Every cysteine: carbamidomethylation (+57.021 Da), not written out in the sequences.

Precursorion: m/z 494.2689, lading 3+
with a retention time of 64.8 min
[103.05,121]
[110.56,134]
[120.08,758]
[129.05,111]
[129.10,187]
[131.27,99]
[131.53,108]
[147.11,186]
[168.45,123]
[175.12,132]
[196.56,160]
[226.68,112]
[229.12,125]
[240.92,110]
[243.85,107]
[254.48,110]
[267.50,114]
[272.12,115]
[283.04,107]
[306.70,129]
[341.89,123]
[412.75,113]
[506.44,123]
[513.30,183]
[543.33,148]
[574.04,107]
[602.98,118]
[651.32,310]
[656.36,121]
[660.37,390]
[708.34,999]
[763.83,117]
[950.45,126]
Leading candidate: KAEAIFIGGGNTFR (fairly confident, 90%)
Mods: none
Elemental formula: C67H105N19O19
Calculated monoisotopic mass: 1479.7834 Da
Explained intensity: 47%
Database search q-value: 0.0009
Protein: dipeptidase E (si:dkey-69o16.5, A0A671V2G5)
Species: Sparus aurata
Neutral mass: 1479.785 Da
Order not shown by the fragments: K1-I5, G9-F13
Ion assignments:
- 708.34: y7
- 120.08: F immonium
- 660.37: b6
- 651.32: y6
- 513.30: b5
- 175.12: y1
- 272.12: int AEA

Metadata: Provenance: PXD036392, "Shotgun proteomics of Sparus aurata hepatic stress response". The biological material was derived from Sparus aurata. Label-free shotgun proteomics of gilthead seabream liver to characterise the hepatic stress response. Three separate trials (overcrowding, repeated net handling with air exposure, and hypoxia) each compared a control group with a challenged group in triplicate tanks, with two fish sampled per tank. Sample details: material: liver; trial: overcrowding; time: 54 days. The protein sample was treated with trypsin for digestion. Which instrument? Q Exactive.